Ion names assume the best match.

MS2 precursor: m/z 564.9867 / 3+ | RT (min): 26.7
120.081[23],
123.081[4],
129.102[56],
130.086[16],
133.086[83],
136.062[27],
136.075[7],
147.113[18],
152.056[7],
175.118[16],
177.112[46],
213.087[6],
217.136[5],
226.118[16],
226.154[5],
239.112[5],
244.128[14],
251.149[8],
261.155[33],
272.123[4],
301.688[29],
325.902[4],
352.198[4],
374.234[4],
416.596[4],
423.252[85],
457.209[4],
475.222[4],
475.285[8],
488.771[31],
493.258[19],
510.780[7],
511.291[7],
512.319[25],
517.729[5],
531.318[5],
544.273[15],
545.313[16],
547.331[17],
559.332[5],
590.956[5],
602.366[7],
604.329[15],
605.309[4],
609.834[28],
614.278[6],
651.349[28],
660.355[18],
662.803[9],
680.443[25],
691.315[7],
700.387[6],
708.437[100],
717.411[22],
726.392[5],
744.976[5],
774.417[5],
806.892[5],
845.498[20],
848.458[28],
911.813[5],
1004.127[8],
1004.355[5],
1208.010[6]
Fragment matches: 129.102 -> y1-H2O; 130.086 -> y1-NH3; 147.113 -> y1; 244.128 -> y2-NH3; 261.155 -> y2; 374.234 -> y3; 423.252 -> b7 2+; 475.222 -> internal MIET; 475.285 -> y4; 488.771 -> b8 2+; 493.258 -> y8 2+; 512.319 -> b4; 545.313 -> b9 2+; 604.329 -> y5; 609.834 -> b10 2+; 651.349 -> b11-H2O 2+; 660.355 -> b11 2+; 680.443 -> a6; 700.387 -> y6-NH3; 708.437 -> b6; 717.411 -> y6; 845.498 -> b7; 848.458 -> y7
Putative IDs:
  (+27.99)-TIRIPVHMIETINK, 70%
  T(+27.99)IRIPVHMIETINK, 5%
The peaks do not settle the modification site.
Precursor neutral mass: 1691.938 Da

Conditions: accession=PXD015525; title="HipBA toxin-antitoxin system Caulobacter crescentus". Source organism: Caulobacter vibrioides NA1000. The study examines three hipBA toxin-antitoxin modules in Caulobacter crescentus and their role in antibiotic persistence and phosphorylation of aminoacyl-tRNA synthetases. These runs are an initial phosphoproteome of unstressed wild-type NA1000 in exponential growth, analysed as strong cation exchange fractions enriched for phosphopeptides. Cells lysed by pressure disruption, TCA/acetone protein precipitation, Lys-C/trypsin digestion, SCX fractionation, Fe-IMAC phosphopeptide enrichment; nano-LC C18 reversed phase, Q Exactive data-dependent MS/MS, positive mode. Sample details: strain: NA1000; material: cells; genotype: wild type; time: exponential phase; medium: PYE; extract: SCX fraction, IMAC phosphopeptide enrichment. Digestion: trypsin. Peptides were fragmented with HCD and the spectra were recorded on Q Exactive.